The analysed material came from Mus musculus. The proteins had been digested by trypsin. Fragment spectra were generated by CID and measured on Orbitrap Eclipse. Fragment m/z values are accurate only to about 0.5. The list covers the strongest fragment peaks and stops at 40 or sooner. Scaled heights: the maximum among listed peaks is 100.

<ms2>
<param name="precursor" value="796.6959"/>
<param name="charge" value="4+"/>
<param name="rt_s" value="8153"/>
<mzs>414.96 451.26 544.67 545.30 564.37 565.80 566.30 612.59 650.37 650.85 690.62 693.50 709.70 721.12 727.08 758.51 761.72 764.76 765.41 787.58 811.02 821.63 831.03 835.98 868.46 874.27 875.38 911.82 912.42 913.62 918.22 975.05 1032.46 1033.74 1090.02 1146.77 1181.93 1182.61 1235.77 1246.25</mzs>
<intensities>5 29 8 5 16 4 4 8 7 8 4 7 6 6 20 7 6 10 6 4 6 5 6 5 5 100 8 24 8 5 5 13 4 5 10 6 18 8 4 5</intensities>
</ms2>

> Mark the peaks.
y1 (451.26) | y2 (564.37) | b3 (612.59) | y4 (821.63) | b12^2+ (975.05) | b14^2+ (1090.02) | b15^2+ (1146.77) | b16^2+ (1181.93) | y8 (1235.77) | b17^2+ (1246.25)

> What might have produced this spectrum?
(tmtpro)-LPPMSEELSDK(tmtpro)IDDLAQEIK(tmtpro) (very high)

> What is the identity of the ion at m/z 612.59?
m/z 612.59 is assigned as b3, that is, the first 3 residues (LPP), charge 1+.

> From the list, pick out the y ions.
y1, y2, y4 and y8.